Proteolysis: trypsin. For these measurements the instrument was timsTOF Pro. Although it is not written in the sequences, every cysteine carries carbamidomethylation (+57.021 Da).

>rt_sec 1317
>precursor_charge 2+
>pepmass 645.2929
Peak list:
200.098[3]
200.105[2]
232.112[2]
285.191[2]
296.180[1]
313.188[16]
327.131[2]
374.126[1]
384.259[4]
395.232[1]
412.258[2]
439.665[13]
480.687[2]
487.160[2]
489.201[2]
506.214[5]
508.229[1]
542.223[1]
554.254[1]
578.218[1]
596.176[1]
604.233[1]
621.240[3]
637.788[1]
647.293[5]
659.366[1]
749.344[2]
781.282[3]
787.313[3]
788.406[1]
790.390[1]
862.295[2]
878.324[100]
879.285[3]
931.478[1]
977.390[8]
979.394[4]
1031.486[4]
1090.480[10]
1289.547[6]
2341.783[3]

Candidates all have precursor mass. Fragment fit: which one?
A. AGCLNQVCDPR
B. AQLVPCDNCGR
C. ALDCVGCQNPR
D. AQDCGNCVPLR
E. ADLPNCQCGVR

Option B, AQLVPCDNCGR.

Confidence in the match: 99%
Fragment assignments: b2 at 200.105, a3 at 285.191, b3 at 313.188, a4 at 384.259, b4-NH3 at 395.232, b4 at 412.258, y7²⁺ at 439.665, y8-NH3²⁺ at 480.687, int. PCDN at 487.160, y8²⁺ at 489.201, y4 at 506.214, y5 at 621.240, y6 at 781.282, y7 at 878.324, y8 at 977.390, y9 at 1090.480